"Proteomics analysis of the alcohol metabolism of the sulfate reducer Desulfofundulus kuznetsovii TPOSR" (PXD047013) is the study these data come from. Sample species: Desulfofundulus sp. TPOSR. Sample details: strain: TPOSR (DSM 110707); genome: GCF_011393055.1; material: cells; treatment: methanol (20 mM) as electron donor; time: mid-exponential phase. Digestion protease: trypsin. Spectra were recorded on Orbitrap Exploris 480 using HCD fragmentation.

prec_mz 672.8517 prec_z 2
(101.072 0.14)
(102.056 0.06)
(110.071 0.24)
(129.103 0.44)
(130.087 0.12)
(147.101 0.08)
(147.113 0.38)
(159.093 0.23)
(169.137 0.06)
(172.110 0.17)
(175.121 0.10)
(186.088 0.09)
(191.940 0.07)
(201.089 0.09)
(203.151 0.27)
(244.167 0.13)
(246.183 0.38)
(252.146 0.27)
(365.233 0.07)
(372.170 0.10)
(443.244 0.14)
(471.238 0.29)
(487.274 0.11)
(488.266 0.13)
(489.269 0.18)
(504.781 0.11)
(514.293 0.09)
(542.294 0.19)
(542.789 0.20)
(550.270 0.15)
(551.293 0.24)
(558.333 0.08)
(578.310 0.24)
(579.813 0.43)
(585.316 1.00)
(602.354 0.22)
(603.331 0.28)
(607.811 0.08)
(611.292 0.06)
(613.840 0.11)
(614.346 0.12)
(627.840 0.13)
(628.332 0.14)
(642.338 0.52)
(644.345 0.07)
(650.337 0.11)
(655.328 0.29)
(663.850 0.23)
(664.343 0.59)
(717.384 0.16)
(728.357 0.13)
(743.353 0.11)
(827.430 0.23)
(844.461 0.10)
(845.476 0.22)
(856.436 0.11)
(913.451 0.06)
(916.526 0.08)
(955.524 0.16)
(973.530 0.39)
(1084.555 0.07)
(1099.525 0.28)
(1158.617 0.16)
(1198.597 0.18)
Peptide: WGQGAKDIGGEVK
How sure: almost certain, 99%
Close rivals: none in contention
Modifications: none | Elemental formula: C59H93N17O19 | Theoretical neutral mass: 1343.6834 Da | Precursor error: +4.1 ppm | Explained intensity: 54% | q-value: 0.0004
Annotation: 147.11 -> y1; 246.18 -> y2; 489.27 -> y5; 602.35 -> y6; 717.38 -> y7; 845.48 -> y8; 916.53 -> y9; 973.53 -> y10; 487.27 -> y10^2; 551.29 -> y11^2; 1158.62 -> y12; 579.81 -> y12^2; 372.17 -> b3; 628.33 -> b6; 743.35 -> b7; 856.44 -> b8; 913.45 -> b9; 1099.53 -> b11; 550.27 -> b11^2; 1198.60 -> b12; 129.10 -> y1-H2O; 130.09 -> y1-NH3; 955.52 -> y10-H2O; 1084.56 -> y11-NH3; 542.29 -> y11-H2O^2; 542.79 -> y11-NH3^2; 611.29 -> b6-NH3; 663.85 -> p-H2O^2; 664.34 -> p-NH3^2; 186.09 -> internal GQ; 101.07 -> Q immonium; 102.06 -> E immonium; 159.09 -> W immonium